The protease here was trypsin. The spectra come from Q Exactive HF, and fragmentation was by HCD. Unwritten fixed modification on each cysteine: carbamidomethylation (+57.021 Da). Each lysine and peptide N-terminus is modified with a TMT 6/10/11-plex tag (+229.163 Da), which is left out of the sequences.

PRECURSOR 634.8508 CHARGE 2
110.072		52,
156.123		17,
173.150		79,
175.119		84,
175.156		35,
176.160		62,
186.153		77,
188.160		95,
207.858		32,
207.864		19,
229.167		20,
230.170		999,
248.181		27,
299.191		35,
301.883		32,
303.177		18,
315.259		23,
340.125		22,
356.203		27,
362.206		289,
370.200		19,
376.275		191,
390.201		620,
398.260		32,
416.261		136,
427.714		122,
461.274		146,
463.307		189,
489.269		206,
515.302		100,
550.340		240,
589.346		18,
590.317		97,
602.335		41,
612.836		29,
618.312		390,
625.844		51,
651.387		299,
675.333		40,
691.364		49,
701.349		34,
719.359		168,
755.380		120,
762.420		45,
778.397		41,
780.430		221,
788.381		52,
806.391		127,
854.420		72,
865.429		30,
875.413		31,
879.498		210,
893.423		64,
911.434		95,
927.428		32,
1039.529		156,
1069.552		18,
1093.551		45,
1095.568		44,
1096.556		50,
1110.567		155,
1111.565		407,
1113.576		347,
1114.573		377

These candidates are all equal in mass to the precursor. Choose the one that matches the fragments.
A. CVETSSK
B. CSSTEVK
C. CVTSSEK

Result: A, CVETSSK. Matched b and y ions by option: 12 for A, 4 for B and 7 for C.

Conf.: 99%
Peak identities:
y1 376.275
y2 463.307
y3 550.340
y4 651.387
y5 780.430
y6 879.498
b1 390.201
b2 489.269
b3 618.312
b4 719.359
b5 806.391
b6 893.423
y5-18 762.420
b4-18 701.349
b5-18 788.381
b6-18 875.413
a1 362.206
a2 461.274
a3 590.317
a4 691.364
a5 778.397
a6 865.429
precursor-18^2 625.844
intact tag 230.170
Likely interfering peptide: LGDSHDLQR [z=2] - y1 175.119, y2 303.177, y3 416.261, b3 515.302, b4 602.335, y6 755.380, b6 854.420, y8 927.428, b8 1095.568